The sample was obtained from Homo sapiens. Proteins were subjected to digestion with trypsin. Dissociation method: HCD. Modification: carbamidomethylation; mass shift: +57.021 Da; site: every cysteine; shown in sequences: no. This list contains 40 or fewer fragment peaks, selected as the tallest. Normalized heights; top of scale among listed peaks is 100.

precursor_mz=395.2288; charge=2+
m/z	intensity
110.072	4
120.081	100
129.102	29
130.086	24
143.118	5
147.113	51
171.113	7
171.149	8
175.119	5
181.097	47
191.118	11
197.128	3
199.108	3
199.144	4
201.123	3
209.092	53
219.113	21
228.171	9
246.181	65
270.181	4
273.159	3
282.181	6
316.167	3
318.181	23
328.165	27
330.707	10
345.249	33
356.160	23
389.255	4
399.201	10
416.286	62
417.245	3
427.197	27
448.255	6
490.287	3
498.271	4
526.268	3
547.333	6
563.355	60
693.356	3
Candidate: EPFAVVK 0.99
Modifications: none; Formula: C38H60N8O10; Error: -0.2 ppm; Share of listed intensity explained: 83%; Bonds covered: 6 of 6; Protein match: Activating molecule in BECN1-regulated autophagy protein 1 (AMBRA1, Q9C0C7); Location: 169-175; Taxon: Homo sapiens; Measured neutral mass: 788.443 Da
Ions assigned: 120.081 = immonium F, 246.181 = y2, 416.286 = y4, 563.355 = y5, 209.092 = b2-H2O, 147.113 = y1, 345.249 = y3, 129.102 = y1-H2O, 427.197 = b4-H2O, 130.086 = y1-NH3, 356.160 = b3-H2O, 318.181 = int FAV, 219.113 = int FA, 191.118 = int FA-CO, 330.707 = y6 2+, 228.171 = y2-H2O, 171.149 = int VV-CO, 171.113 = int AV, 282.181 = y5 2+, 143.118 = int AV-CO, 199.144 = int VV, 270.181 = int AVV, 199.108 = a2, 526.268 = b5-H2O, 316.167 = int PFA